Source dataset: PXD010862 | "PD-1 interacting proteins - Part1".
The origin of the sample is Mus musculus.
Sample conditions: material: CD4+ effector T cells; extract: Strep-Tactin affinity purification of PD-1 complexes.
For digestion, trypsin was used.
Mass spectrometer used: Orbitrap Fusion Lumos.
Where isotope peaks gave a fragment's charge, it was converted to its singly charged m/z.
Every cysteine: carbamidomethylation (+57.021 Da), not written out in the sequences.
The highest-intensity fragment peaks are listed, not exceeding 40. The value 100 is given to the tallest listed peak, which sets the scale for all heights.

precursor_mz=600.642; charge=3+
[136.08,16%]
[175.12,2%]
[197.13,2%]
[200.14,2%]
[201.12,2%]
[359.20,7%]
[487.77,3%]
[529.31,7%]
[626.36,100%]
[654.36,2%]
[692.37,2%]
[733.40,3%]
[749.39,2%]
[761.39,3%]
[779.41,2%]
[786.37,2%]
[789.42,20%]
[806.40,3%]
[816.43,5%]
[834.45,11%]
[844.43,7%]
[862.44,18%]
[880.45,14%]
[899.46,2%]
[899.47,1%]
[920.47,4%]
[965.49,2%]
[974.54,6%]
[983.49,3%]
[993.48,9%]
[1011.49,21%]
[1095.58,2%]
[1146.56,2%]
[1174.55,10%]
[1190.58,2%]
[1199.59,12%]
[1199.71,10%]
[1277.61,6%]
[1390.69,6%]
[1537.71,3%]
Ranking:
1) HIVLS(fo)GGSTMYPGLPSR | 0.35
2) another sequence or form | 0.65
Assignments:
- 136.08: imm Y
- 175.12: y1
- 359.20: y3
- 529.31: y5
- 626.36: y6
- 692.37: b7
- 761.39: b8-H2O
- 779.41: b8
- 789.42: y7
- 862.44: b9-H2O
- 880.45: b9
- 920.47: y8
- 983.49: a10
- 993.48: b10-H2O
- 1011.49: b10
- 1146.56: a11
- 1174.55: b11